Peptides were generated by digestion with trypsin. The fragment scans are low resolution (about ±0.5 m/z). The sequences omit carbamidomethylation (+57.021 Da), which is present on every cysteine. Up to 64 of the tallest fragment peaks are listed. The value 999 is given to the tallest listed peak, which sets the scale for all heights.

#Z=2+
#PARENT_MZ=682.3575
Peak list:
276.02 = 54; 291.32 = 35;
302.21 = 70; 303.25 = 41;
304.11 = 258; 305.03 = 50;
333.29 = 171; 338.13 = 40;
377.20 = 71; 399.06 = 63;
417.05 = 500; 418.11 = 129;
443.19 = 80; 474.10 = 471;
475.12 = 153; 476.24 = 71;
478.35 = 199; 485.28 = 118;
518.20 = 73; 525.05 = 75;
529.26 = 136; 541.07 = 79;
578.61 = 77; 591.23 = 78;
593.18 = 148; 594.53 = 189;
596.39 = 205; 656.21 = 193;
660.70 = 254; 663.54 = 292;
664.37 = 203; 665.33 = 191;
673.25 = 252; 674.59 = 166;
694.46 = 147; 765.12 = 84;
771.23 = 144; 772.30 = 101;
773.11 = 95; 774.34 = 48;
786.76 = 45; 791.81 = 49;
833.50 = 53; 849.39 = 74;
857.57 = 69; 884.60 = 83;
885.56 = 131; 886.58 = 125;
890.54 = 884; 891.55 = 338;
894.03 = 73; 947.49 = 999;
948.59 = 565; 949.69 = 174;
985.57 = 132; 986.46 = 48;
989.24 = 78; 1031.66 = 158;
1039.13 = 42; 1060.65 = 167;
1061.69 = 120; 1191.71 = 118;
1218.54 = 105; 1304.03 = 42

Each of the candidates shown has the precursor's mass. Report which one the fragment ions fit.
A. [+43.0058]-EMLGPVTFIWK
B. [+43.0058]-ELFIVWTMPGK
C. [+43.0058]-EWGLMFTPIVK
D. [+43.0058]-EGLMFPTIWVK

A - [+43.0058]-EMLGPVTFIWK.

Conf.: probable, 90%
Annotation: 276.02 (a2); 304.11 (b2); 333.29 (y2); 399.06 (b3-H2O); 417.05 (b3); 418.11 (b3 isotope); 474.10 (b4); 475.12 (b4 isotope); 593.18 (y4); 596.39 (y10++); 673.25 (precursor-H2O++); 694.46 (y5); 771.23 (b7); 890.54 (y7); 891.55 (y7 isotope); 947.49 (y8); 948.59 (y8 isotope); 1031.66 (b9); 1060.65 (y9); 1061.69 (y9 isotope); 1191.71 (y10)